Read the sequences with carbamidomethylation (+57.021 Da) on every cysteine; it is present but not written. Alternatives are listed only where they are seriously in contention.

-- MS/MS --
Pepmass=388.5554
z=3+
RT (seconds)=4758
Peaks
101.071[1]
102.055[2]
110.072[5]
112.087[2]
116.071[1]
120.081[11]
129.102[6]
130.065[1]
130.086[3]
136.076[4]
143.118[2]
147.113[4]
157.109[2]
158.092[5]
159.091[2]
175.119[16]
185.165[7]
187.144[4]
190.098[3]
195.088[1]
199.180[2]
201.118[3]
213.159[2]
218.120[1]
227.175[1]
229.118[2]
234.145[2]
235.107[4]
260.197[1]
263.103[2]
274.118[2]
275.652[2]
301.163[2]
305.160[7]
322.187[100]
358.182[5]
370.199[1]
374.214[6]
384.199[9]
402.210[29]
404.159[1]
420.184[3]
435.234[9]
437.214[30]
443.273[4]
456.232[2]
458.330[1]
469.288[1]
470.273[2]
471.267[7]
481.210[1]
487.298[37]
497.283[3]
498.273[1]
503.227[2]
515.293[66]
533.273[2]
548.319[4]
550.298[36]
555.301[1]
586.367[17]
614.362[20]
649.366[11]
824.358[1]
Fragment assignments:
Imm-R-NH3 112.087
Imm-F 120.081
y1-H2O+ 157.109
y1-NH3+ 158.092
y1+ 175.119
internal-LV-CO 185.165
internal-LV 213.159
internal-ID 229.118
internal-DF-CO 235.107
internal-DF 263.103
y4++ 275.652
b3+ 301.163
y2-NH3+ 305.160
y2+ 322.187
a4+ 374.214
b4-H2O+ 384.199
b4+ 402.210
y3-NH3+ 420.184
y3+ 437.214
a5+ 487.298
b5-H2O+ 497.283
b5+ 515.293
y4-NH3+ 533.273
y4+ 550.298
a6+ 586.367
b6+ 614.362
y5+ 649.366
Peptide call: RSGTLVIDFR, 0.99
Mods: none; Share of listed intensity explained: 82%; Backbone bonds with an ion: 7 of 9; From protein: Neurofascin (Nfasc, Q810U3); Location: 95-104; Residues the ladder does not order: R1-G3

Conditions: Sample organism: Mus musculus. The sample: genotype: wild type; material: forebrain; extract: integral membrane fraction (carbonate-extracted); time: adult. Protease used: trypsin.